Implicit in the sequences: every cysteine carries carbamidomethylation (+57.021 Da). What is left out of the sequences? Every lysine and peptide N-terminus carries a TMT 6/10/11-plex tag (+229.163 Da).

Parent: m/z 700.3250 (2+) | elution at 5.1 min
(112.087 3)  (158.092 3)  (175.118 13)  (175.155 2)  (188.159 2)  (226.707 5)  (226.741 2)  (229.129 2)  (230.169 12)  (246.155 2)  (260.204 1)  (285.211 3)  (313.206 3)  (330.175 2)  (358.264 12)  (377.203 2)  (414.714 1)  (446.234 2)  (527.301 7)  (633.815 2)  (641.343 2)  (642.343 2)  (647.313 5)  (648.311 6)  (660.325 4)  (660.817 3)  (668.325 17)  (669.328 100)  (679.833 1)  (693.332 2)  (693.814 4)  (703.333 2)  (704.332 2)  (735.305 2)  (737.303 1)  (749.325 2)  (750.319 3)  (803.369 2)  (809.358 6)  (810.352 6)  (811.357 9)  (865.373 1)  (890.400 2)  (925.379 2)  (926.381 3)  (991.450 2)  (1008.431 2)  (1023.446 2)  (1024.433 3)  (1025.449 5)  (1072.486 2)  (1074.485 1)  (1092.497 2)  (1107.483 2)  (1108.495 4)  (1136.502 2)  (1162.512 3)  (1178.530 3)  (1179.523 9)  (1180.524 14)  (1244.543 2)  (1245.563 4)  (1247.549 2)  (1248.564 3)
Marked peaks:
ion	m/z
y1	175.118
y2	246.155
y7	809.358
y9	1023.446
b1	377.203
b5	865.373
y1-NH3	158.092
y2-NH3	229.129
y3-NH3	330.175
b3-CH4SO	527.301
b4-CH4SO	641.343
precursor-CH4SO^2	668.325
imm(R-NH3)	112.087
intact tag	230.169
y7 isotope	810.352
y9 isotope	1024.433
Potential peptides:
1. M[Oxidation]VDNCSTTAR (fairly high)
Calculated mass: 1398.6434 Da; Precursor mass error: -5.7 ppm; Backbone bonds with an ion: 5 of 9; Protein match: Ketol-acid reductoisomerase, chloroplastic (At3g58610, Q05758); Residues: 507-516; Measured neutral mass: 1398.635 Da; Specificity: one end was not made by the enzyme; Order not shown by the fragments: V2-D3, N4-C5, S6-T8

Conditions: Origin (species): Arabidopsis thaliana. The sample: material: whole seedlings. Proteins were subjected to digestion with trypsin. Acquisition: HCD on Q Exactive.